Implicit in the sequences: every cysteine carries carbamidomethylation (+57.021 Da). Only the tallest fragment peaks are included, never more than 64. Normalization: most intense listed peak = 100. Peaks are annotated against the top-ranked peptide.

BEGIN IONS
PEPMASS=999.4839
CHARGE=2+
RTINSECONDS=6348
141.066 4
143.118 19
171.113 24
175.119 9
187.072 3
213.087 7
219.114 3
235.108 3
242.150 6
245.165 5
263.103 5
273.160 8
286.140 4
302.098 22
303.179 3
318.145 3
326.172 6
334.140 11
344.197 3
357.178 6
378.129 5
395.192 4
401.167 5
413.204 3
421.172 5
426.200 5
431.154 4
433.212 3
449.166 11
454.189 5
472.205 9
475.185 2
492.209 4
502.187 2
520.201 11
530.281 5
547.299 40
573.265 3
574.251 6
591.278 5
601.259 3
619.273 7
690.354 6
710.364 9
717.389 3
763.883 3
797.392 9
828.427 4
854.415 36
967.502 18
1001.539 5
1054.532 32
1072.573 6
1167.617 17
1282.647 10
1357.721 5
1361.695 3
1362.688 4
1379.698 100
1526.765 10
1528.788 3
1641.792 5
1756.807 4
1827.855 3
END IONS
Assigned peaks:
175.119 y1 +R
303.179 y2 +Q
547.299 y4 +PF
710.364 y5 +Y
797.392 y6 +S
854.415 y7 +G
967.502 y8 +L
1054.532 y9 +S
1167.617 y10 +L
1282.647 y11 +D
1379.698 y12 +P
690.354 y12(2+)
1526.765 y13 +F
763.883 y13(2+)
1641.792 y14 +D
1756.807 y15 +D
1827.855 y16 +A
171.113 b2 +AV
242.150 b3 +A
357.178 b4 +D
472.205 b5 +D
619.273 b6 +F
1361.695 y12-H2O
454.189 b5-H2O
601.259 b6-H2O
143.118 a2
591.278 a6
187.072 AD internal
213.087 PD internal
235.108 DF-CO internal
263.103 DF internal
286.140 VAD internal
302.098 ADD internal
326.172 PDL internal
378.129 DDF internal
401.167 VADD internal
413.204 PDLS internal
449.166 ADDF internal
475.185 DDFP internal
1362.688 y12-H2O M+1
First choice: AVADDFPDLSLGSYPFQR
Confidence: confident, 99%
Not ruled out: -
Mods: none
Formula: C91H132N22O29
Error: +0.1 ppm
Explained intensity: 81%
Taxon: Paracoccus denitrificans
Precursor neutral mass: 1996.953 Da
Order not fixed by the main ion series: A1-V2, P15-F16

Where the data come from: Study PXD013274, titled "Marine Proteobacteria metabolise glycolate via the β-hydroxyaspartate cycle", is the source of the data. Source organism: Paracoccus denitrificans PD1222. The sample: strain: PD1222; material: cells; time: mid-exponential phase; extract: SDS lysate, tryptic peptides (SP3). Enzymatic digestion was performed using trypsin. The instrument was Q Exactive.